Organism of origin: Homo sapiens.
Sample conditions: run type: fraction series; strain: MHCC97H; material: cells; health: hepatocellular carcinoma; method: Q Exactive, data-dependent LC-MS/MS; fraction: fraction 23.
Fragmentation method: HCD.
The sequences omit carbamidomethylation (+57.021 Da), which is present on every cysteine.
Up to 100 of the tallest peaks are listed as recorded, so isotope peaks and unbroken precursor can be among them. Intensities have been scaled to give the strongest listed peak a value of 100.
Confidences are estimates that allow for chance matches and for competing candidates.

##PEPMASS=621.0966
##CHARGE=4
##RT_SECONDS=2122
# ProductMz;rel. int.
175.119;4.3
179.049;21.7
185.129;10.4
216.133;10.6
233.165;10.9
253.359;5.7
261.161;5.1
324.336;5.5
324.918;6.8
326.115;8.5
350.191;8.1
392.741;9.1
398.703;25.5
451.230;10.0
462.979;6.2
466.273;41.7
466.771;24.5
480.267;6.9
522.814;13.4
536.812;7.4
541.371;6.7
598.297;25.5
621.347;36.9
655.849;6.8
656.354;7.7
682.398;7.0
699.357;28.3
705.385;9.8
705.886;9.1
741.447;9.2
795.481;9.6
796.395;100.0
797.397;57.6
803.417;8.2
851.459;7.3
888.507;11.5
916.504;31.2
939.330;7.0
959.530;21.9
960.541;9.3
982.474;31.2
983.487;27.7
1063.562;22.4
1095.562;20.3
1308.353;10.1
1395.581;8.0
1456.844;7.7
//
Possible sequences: {"AVKREDLFIVSKLWPTFFER": 0.99}
Molecular formula: C119H181N29O29; Monoisotopic mass: 2480.3580 Da; Precursor error: -0.3 ppm; Explained intensity: 55%; Cleavages seen: 11 of 19; Protein's organism: Homo sapiens; Order not shown by the fragments: A1-D6, L7-F8, S11-K12, F18-E19
Fragment assignments: y1 175.12; y3 451.23; y4 598.30; y5 699.36; y6 796.40; y6(2+) 398.70; y7 982.47; y8 1095.56; y10(2+) 655.85; y11(2+) 705.39; b6(2+) 350.19; b8 959.53; b8(2+) 480.27; b9(2+) 536.81; b13-18(2+) 741.45; int. SK 216.13; int. LF-28 233.17; int. LF 261.16; y10(2+) iso1 656.35; y11(2+) iso1 705.89; y6 iso1 797.40; b8 iso1 960.54